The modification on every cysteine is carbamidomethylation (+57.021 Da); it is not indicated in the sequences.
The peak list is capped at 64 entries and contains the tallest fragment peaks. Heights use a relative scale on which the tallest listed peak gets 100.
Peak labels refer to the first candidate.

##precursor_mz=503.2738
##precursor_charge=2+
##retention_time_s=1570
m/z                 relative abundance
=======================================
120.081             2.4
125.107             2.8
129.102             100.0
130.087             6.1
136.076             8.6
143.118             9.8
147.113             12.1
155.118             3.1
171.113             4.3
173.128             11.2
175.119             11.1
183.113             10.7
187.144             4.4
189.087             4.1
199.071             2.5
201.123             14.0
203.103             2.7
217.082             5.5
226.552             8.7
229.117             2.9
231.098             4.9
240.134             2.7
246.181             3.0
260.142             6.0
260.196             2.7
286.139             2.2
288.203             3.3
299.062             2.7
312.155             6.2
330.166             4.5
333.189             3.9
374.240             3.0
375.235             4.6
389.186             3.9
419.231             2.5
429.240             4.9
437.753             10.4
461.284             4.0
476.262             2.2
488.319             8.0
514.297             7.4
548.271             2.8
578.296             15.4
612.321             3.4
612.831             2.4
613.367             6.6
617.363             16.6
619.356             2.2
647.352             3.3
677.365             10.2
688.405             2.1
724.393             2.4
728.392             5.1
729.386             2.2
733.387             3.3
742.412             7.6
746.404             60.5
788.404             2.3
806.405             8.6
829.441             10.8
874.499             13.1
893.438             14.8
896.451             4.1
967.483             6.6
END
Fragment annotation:
| m/z | ion |
|---|---|
| 175.119 | y1 +R |
| 288.203 | y2 +I |
| 375.235 | y3 +S |
| 488.319 | y4 +L |
| 617.363 | y5 +E |
| 746.404 | y6 +E |
| 874.499 | y7 +K |
| 437.753 | y7^2 |
| 260.142 | b2 +MK |
| 389.186 | b3 +E |
| 728.392 | y6-H2O |
| 429.240 | y7-NH3^2 |
ID: MKEELSIR - 0.99
PTMs: none; Chemical formula: C42H76N12O14S; Calculated monoisotopic mass: 1004.5325 Da; Bonds covered: 7 of 7; Protein's organism: Fervidobacterium pennivorans; Residues the ladder does not order: none
Looks chimeric with: LSEVGM(+15.99)NLK [z=2] - y1 147.113, b2 201.123, y2 260.196, b3 330.166, y3 374.240, y5 578.296, y6 677.365, y7 806.405, y8 893.438

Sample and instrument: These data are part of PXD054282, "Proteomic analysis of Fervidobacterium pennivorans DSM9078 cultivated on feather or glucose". Sample from Fervidobacterium pennivorans DSM 9078. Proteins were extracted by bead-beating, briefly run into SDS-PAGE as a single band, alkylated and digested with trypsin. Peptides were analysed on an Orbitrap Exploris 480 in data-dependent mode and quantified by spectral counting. Recorded for this sample: strain: DSM 9078; genome: CP003260. Protease: trypsin. Acquisition was done on Orbitrap Exploris 480.